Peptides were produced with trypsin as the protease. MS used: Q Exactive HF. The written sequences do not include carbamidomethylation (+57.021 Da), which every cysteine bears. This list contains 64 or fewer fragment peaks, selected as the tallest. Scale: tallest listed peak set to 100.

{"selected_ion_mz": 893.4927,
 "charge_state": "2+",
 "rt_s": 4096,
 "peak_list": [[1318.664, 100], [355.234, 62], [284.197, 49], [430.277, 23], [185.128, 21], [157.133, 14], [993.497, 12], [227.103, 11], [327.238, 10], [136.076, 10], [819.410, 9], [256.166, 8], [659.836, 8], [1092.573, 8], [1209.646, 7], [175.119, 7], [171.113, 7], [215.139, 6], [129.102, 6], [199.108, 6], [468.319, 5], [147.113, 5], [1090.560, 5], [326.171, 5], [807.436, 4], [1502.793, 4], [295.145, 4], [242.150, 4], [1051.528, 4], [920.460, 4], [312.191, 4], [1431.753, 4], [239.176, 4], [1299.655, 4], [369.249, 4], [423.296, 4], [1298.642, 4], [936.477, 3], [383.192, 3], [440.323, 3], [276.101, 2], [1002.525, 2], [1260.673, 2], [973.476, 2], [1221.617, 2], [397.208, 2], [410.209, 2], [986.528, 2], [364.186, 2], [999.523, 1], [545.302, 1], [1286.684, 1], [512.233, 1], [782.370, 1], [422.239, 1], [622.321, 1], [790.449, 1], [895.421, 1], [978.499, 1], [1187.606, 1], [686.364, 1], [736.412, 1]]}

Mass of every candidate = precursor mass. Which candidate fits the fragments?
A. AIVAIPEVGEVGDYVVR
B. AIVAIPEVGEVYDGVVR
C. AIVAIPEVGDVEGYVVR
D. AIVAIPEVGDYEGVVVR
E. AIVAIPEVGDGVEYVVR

AIVAIPEVGEVYDGVVR, choice B. How many b and y ions does each candidate match? 14 for A, 16 for B, 13 for C, 13 for D and 13 for E.

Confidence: very high
Annotated peaks: 175.119 = y1 +R | 430.277 = y4 +GVV | 545.302 = y5 +D | 807.436 = y7 +VY | 936.477 = y8 +E | 993.497 = y9 +G | 1092.573 = y10 +V | 1221.617 = y11 +E | 1318.664 = y12 +P | 659.836 = y12^2+ | 1431.753 = y13 +I | 1502.793 = y14 +A | 185.128 = b2 +AI | 284.197 = b3 +V | 355.234 = b4 +A | 468.319 = b5 +I | 157.133 = a2 | 327.238 = a4 | 440.323 = a5 | 171.113 = internal VA | 199.108 = internal PE-CO | 227.103 = internal PE | 256.166 = internal GVV | 326.171 = internal PEV | 383.192 = internal PEVG | 512.233 = internal PEVGE | 136.076 = immonium Y